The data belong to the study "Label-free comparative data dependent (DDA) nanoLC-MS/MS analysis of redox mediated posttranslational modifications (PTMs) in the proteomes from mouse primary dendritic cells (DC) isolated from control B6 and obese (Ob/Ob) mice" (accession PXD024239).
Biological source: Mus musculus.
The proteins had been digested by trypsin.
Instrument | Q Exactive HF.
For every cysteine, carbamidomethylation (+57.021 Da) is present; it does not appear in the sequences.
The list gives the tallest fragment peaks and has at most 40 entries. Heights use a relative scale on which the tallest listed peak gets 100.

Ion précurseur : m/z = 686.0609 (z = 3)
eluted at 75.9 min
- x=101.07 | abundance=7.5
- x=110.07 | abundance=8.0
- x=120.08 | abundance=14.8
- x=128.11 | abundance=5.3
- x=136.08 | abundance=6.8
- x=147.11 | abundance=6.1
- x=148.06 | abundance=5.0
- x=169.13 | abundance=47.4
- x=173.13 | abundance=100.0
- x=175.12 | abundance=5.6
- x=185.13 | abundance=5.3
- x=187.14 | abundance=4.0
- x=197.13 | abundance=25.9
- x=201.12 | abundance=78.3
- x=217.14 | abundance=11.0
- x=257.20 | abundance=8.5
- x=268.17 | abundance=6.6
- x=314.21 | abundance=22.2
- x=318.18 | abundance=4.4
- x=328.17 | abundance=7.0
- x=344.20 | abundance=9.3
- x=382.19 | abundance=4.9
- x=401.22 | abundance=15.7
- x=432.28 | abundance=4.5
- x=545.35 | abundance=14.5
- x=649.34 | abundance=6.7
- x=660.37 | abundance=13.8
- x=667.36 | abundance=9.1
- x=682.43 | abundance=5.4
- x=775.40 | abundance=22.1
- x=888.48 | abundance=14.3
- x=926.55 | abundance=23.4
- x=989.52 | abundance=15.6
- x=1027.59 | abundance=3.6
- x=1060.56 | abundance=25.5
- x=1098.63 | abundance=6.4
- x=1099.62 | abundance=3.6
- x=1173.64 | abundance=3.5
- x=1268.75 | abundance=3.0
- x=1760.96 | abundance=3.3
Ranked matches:
* TVIMPVFGIATPFHIATIK | 0.99
Chemical formula: C99H158N22O23S; Monoisotopic mass: 2055.1591 Da; Intensity explained: 69%; Backbone bonds with an ion: 9 of 18; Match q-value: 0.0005; Measured neutral mass: 2055.161 Da; Residues whose order the peaks leave open: T1-V2, M4-F7, G8-I9, P12-F13, H14-I15, A16-I18
Peak labels: 110.07 H immonium, 120.08 F immonium, 147.11 y1, 169.13 int PV-CO, 173.13 a2, 185.13 int IA, 197.13 int PV, 201.12 b2, 314.21 b3, 318.18 int FGI, 328.17 int MPV, 344.20 int PVF, 382.19 int PFH, 401.22 int PVFG, 432.28 y4, 667.36 int PFHIAT, 682.43 y6, 926.55 y8, 1027.59 y9, 1098.63 y10, 1268.75 y12